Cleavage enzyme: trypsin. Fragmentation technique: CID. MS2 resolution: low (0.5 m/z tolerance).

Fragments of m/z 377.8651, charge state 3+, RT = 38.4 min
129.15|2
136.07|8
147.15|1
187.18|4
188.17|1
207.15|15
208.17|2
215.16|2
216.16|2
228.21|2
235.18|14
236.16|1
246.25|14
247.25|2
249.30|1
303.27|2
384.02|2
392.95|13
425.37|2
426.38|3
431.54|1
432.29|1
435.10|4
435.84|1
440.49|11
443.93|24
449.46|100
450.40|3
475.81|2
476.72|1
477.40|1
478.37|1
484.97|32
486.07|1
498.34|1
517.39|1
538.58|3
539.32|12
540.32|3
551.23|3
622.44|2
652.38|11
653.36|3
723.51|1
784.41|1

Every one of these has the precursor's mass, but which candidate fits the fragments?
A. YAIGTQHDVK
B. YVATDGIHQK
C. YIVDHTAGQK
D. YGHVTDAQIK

A. A count of matched b and y ions gives 10 for A, 3 for B, 2 for C and 2 for D.

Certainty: 99%
Annotation:
- 207.15: a2
- 235.18: b2
- 246.25: y2
- 392.95: y7 2+
- 440.49: y8-H2O 2+
- 443.93: b8 2+
- 449.46: y8 2+
- 484.97: y9 2+